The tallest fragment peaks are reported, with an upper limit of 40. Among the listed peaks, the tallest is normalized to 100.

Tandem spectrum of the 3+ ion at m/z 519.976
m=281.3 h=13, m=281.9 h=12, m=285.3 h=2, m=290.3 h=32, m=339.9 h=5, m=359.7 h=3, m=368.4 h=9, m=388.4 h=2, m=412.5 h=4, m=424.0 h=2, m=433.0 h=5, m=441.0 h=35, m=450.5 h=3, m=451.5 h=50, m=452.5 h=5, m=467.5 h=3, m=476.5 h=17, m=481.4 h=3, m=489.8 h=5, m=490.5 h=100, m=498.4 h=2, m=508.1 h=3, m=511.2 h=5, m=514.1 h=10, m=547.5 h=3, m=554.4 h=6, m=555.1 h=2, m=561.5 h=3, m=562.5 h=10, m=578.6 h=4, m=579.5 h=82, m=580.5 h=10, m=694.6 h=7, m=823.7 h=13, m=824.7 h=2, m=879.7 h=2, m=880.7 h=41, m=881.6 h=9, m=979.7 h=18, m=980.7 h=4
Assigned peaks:
ion	m/z
y(2)²⁺	290.3
y(3)²⁺	339.9
y(4)²⁺	368.4
b(4)²⁺	412.5
y(5)-H2O²⁺	424.0
y(5)²⁺	433.0
b(5)²⁺	441.0
y(1)	451.5
y(1)+i	452.5
b(6)²⁺	490.5
p-H2O³⁺	514.1
b(2)	547.5
y(2)-H2O	561.5
y(2)-NH3	562.5
y(2)	579.5
y(2)+i	580.5
b(3)	694.6
b(4)	823.7
b(4)+i	824.7
b(5)	880.7
b(5)+i	881.6
b(6)	979.7
b(6)+i	980.7
Proposed peptides: {"[TMTpro]-ELFEGVQK[TMTpro]": 0.99}
Monoisotopic mass: 1556.9059 Da
Explained intensity: 84%
Cleavages seen: 6 of 7
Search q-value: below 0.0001
Protein match: Protein regulator of cytokinesis 1 (PRC1, O43663)

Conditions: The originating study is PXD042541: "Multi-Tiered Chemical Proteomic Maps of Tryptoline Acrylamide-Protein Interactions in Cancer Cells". Sample: Homo sapiens. Human cancer cells treated with alkynylated stereoprobes; labelled proteins enriched and analysed by multiplexed chemoproteomic LC-MS/MS on Orbitrap Fusion/Eclipse. Experimental condition: strain: Ramos; material: cells. The protein sample was treated with trypsin for digestion. Frag. method: CID. MS2 resolution: low (0.5 m/z tolerance).